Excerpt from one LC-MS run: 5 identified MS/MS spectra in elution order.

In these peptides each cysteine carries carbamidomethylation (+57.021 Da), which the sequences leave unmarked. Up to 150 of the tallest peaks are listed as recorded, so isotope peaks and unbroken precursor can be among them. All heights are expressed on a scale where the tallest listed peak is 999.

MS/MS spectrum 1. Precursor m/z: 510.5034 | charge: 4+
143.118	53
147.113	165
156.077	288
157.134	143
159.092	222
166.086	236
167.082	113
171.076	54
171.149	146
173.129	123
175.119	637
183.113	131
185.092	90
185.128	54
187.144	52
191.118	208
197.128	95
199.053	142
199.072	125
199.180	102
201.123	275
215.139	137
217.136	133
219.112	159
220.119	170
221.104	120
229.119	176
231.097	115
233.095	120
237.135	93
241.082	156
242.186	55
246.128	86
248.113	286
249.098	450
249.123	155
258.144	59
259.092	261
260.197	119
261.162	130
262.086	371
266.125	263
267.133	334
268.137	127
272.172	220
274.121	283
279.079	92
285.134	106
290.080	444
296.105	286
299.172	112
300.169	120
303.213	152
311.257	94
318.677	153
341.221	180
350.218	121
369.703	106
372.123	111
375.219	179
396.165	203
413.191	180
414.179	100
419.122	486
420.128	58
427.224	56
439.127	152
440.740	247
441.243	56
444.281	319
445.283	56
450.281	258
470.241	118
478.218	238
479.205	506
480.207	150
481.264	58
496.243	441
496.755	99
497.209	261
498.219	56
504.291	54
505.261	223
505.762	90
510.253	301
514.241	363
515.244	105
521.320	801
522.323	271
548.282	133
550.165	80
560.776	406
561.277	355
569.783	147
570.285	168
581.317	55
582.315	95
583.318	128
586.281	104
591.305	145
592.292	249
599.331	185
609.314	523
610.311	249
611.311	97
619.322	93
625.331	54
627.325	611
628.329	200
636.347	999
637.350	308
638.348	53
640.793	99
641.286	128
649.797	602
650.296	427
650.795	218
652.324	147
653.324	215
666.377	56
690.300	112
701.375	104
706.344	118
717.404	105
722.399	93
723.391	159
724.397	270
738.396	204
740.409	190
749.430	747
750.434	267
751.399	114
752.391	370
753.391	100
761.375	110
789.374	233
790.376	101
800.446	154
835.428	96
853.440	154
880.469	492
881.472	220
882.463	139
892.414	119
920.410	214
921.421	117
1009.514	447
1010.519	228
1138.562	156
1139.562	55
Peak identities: y_1 +R = 175.12 | y_2 +K = 303.21 | y_3 +F = 450.28 | y_4 +A = 521.32 | y_4 2+ = 261.16 | y_5 +D = 636.35 | y_5 2+ = 318.68 | y_6 +L = 749.43 | y_6 2+ = 375.22 | y_7 +M = 880.47 | y_7 2+ = 440.74 | y_8 +E = 1009.51 | y_8 2+ = 505.26 | y_9 +E = 1138.56 | y_9 2+ = 569.78 | y_10 2+ +C = 649.80 | y_11 2+ +L = 706.34 | b_2 +QH = 266.13 | b_3 +F = 413.19 | b_4 +T = 514.24 | b_5 +I = 627.33 | b_6 +L = 740.41 | y_4-NH3 = 504.29 | y_5-NH3 = 619.32 | y_9-H2O 2+ = 560.78 | y_10-H2O 2+ = 640.79 | y_10-NH3 2+ = 641.29 | b_2-H2O = 248.11 | b_2-NH3 = 249.10 | b_3-NH3 = 396.17 | b_4-NH3 = 497.21 | b_5-H2O = 609.31 | b_6-H2O = 722.40 | a_5 = 599.33 | parent 4+ = 510.25 | TI-CO internal = 187.14 | AF-CO internal = 191.12 | TI-H2O internal = 197.13 | LD-CO internal = 201.12 | TI internal = 215.14 | AF internal = 219.11 | LD internal = 229.12 | EE-CO internal = 231.10 | EE-H2O internal = 241.08 | LC-CO internal = 246.13 | FT internal = 249.12 | EE internal = 259.09 | CE-CO internal = 262.09 | LC internal = 274.12 | HF internal = 285.13 | CE internal = 290.08 | CEE internal = 419.12 | CEEM internal = 550.17 | CEE internal iso1 = 420.13 | y_7 2+ iso1 = 441.24 | y_8 2+ iso1 = 505.76 | b_4 iso1 = 515.24 | y_4 iso1 = 522.32 | y_9-H2O 2+ iso1 = 561.28 | y_9 2+ iso1 = 570.29 | b_5 iso1 = 628.33 | y_5 iso1 = 637.35 | y_5 iso2 = 638.35 | y_10 2+ iso1 = 650.30 | y_10 2+ iso2 = 650.80 | y_6 iso1 = 750.43 | y_7 iso1 = 881.47 | y_8 iso1 = 1010.52 | y_9 iso1 = 1139.56
Top candidate: QHFTILCEEMLDAFKR isolated at M+1 (prob. 99%)
Molecular formula: C90H140N24O26S2
Theoretical neutral mass: 2036.9812 Da
Residues whose order the peaks leave open: Q1-H2

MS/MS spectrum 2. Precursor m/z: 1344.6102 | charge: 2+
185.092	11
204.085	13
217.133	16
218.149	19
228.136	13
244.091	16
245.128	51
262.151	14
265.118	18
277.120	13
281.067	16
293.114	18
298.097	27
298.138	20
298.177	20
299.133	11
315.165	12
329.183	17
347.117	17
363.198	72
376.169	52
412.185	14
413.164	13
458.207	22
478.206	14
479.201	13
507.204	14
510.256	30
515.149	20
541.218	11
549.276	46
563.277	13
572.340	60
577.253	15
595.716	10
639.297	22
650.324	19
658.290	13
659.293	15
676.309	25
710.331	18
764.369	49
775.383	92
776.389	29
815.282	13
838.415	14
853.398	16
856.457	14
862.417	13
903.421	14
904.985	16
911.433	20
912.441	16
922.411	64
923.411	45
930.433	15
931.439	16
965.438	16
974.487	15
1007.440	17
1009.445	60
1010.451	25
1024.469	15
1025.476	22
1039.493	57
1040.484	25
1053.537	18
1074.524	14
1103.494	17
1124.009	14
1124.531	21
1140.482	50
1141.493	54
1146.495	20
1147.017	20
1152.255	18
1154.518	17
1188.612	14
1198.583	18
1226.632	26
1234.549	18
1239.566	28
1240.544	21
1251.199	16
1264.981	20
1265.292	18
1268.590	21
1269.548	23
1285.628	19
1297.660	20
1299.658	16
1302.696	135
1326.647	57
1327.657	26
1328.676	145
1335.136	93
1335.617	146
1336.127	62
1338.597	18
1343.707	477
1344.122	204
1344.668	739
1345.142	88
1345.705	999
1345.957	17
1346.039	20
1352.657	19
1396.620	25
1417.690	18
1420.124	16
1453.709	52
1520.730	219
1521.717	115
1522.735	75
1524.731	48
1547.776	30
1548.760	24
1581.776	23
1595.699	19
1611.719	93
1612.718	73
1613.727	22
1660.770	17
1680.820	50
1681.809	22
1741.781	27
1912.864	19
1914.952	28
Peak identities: y_2 +AK = 218.15 | y_4 +YE = 510.26 | y_5 +E = 639.30 | y_6 +A = 710.33 | y_8 +PD = 922.41 | y_9 +S = 1009.45 | y_10 +M = 1140.48 | y_11 +V = 1239.57 | y_12 +L = 1352.66 | y_13 +T = 1453.71 | y_15 +NL = 1680.82 | y_20 2+ = 1124.53 | b_2 +EY = 293.11 | b_10 = 1234.55 | y_3-H2O = 329.18 | y_14-H2O = 1548.76 | y_14-NH3 2+ = 775.38 | b_11-H2O 2+ = 659.29 | b_14-H2O = 1660.77 | a_2 = 265.12 | a_3 = 412.19 | parent-NH3 2+ = 1335.62 | parent 2+ = 1344.12 | PDAE internal = 413.16 | y_8 iso1 = 923.41 | y_9 iso1 = 1010.45 | y_10 iso1 = 1141.49 | parent-NH3 2+ iso1 = 1336.13
Top candidate: EYFVDN(+0.98)THNLTLVMSPDAEYEAK isolated at M+1 (prob. 85%)
Molecular formula: C119H175N27O42S
Theoretical neutral mass: 2686.2109 Da
Residues whose order the peaks leave open: E1-Y2, V4-H8, N9-L10, P16-D17, Y20-E21, A22-K23

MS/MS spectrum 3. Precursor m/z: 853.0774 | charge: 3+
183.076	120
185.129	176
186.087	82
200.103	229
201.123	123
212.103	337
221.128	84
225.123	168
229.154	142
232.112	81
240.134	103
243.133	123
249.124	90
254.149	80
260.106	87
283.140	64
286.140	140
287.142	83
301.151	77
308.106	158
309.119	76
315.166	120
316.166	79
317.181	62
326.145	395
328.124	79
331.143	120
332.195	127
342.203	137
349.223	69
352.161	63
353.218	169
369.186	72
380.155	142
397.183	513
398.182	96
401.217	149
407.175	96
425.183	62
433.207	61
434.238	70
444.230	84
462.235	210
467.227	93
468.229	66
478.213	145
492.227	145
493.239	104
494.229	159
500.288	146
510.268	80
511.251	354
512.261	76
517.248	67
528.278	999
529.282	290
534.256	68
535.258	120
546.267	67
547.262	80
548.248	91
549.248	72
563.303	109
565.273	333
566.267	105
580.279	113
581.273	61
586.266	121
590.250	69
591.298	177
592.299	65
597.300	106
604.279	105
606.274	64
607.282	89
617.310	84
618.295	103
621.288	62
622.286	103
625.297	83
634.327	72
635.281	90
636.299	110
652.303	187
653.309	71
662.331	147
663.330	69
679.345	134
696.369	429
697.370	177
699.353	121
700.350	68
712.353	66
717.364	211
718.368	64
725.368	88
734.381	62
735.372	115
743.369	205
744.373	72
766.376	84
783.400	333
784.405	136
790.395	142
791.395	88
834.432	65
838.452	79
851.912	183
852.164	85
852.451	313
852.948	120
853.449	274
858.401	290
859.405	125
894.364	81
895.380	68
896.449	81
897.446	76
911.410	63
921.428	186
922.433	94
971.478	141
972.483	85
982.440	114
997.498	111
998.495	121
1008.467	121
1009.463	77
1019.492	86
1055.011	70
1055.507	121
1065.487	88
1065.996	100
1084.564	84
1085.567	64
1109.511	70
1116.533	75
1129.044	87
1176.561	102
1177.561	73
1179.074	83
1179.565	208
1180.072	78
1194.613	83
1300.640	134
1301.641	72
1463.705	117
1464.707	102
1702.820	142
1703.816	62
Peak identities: y_3 +YER = 467.23 | y_5 +YL = 743.37 | y_6 +D = 858.40 | y_7 +I = 971.48 | y_8 +L = 1084.56 | y_10 +SE = 1300.64 | y_11 +Y = 1463.71 | y_16 2+ = 1019.49 | y_17 2+ +A = 1055.01 | y_19 2+ +TF = 1179.07 | b_2 +AQ = 200.10 | b_3 +T = 301.15 | b_10 2+ = 547.26 | y_5-H2O = 725.37 | y_13-H2O = 1702.82 | b_2-NH3 = 183.08 | b_3-H2O = 283.14 | y_5 iso1 = 744.37 | y_6 iso1 = 859.41 | y_7 iso1 = 972.48 | y_17 2+ iso1 = 1055.51 | y_8 iso1 = 1085.57 | y_19 2+ iso1 = 1179.57 | y_19 2+ iso2 = 1180.07 | y_10 iso1 = 1301.64 | y_11 iso1 = 1464.71 | y_13-H2O iso1 = 1703.82
Top candidate: AQTFATTDEKYSELIDYLYER isolated at M+1 (prob. 90%)
Molecular formula: C115H170N26O40
Theoretical neutral mass: 2555.2068 Da
Residues whose order the peaks leave open: A1-Q2, T6-K10, S12-E13, Y17-L18, Y19-R21

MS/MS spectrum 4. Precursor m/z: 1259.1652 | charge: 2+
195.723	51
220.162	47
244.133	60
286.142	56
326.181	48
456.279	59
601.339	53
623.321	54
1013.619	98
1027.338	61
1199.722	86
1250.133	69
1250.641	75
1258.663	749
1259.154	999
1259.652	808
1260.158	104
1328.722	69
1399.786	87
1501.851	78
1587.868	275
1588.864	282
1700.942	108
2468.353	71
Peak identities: y_10 = 1013.62 | y_11 +W = 1199.72 | y_13 +AE = 1399.79 | y_15 +ST = 1587.87 | y_16 +I = 1700.94 | b_3 +GLD = 286.14 | y_4-H2O = 456.28 | parent-NH3 2+ = 1250.13 | parent-NH3 2+ iso1 = 1250.64 | y_15 iso1 = 1588.86
Top candidate: GLDWSEGAISTAEWGGALLKDVLK isolated at M+1 (prob. 90%)
Molecular formula: C114H178N28O36
Theoretical neutral mass: 2515.2959 Da
Residues whose order the peaks leave open: G1-D3, W4-A8, S10-T11, A12-E13, G15-K24

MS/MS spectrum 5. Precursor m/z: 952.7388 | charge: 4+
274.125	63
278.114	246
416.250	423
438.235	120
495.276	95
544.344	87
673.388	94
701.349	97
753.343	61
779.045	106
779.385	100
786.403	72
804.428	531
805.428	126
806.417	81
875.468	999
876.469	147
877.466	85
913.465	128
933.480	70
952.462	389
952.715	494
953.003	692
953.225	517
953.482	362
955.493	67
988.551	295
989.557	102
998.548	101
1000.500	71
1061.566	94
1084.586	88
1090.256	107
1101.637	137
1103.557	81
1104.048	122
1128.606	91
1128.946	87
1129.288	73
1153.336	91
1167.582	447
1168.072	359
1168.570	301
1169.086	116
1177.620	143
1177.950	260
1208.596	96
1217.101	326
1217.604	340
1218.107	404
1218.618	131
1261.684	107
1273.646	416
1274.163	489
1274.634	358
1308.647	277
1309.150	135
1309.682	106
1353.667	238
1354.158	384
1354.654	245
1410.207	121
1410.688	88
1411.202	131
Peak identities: y_4 = 416.25 | y_5 +K = 544.34 | y_6 +E = 673.39 | y_7 +M = 804.43 | y_8 +A = 875.47 | y_8 2+ = 438.24 | y_9 +I = 988.55 | y_10 +L = 1101.64 | y_11 +C = 1261.68 | b_3 +GGY = 278.11 | b_19 2+ = 1103.56 | b_20 2+ +Q = 1167.58 | b_21 2+ +V = 1217.10 | b_22 2+ +L = 1273.65 | b_23 2+ +C = 1353.67 | b_24 2+ +L = 1410.21 | b_21-NH3 2+ = 1208.60 | y_7 iso1 = 805.43 | y_8 iso1 = 876.47 | y_8 iso2 = 877.47 | y_9 iso1 = 989.56 | b_21 2+ iso1 = 1217.60 | b_21 2+ iso2 = 1218.11 | b_21 2+ iso3 = 1218.62 | b_23 2+ iso1 = 1354.16 | b_23 2+ iso2 = 1354.65
Top candidate: GGYFDEFGIIRDVMQNHLLQVLCLIAMEKPATK isolated at M+1 (prob. 90%)
Molecular formula: C171H272N44O48S3
Theoretical neutral mass: 3805.9358 Da
Residues whose order the peaks leave open: G1-Y3, F4-L19, P30-K33

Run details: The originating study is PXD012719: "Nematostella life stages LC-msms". The sample was obtained from Nematostella vectensis. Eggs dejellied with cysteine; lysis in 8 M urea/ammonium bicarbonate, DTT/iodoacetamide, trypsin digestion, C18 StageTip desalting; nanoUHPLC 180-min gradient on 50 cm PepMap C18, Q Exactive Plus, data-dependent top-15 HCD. Proteolytic enzyme: trypsin. For these spectra the fragmentation method was HCD.